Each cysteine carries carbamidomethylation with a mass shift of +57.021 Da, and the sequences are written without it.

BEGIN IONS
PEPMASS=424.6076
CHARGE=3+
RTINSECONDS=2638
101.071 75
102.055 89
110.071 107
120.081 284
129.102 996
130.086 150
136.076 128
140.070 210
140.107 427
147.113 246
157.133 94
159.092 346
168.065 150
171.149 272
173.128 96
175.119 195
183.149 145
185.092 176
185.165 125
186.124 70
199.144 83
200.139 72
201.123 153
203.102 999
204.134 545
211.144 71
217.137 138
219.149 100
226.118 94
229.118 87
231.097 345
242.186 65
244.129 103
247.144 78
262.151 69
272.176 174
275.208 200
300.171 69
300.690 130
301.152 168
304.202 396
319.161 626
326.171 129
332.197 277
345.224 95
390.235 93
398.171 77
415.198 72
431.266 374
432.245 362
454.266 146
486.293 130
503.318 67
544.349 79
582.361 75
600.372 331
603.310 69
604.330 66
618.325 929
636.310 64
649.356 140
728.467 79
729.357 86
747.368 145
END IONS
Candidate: K[+56.0262]FVIKPIDKK (prob. 85%) / other (prob. 15%)
Modified residues: propionylation on K1
Molecular formula: C62H106N14O14
Error: -0.3 ppm
Matched intensity: 33%
Bonds covered: 8 of 9
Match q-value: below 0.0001
Precursor neutral mass: 1270.801 Da
Residues the ladder does not order: K1-F2
Fragment ions: 147.113 (y1) | 275.208 (y2) | 390.235 (y3) | 503.318 (y4) | 600.372 (y5) | 300.690 (y5(2+)) | 728.467 (y6) | 332.197 (b2) | 431.266 (b3) | 544.349 (b4) | 129.102 (y1-H2O) | 130.086 (y1-NH3) | 486.293 (y4-NH3) | 582.361 (y5-H2O) | 157.133 (a1) | 304.202 (a2) | 326.171 (PID internal) | 454.266 (KPID internal) | 120.081 (imm(F))

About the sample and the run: Species in the dataset: Escherichia coli and Homo sapiens. Experimental condition: strain: A549; material: cells; treatment: 4% formaldehyde fixation; dose: 1 mM labeling reagent; time: 30 min labeling; medium: Ham's F-12K with 10% FBS. The peptides result from digestion with trypsin. The spectra come from Orbitrap Eclipse, and fragmentation was by HCD.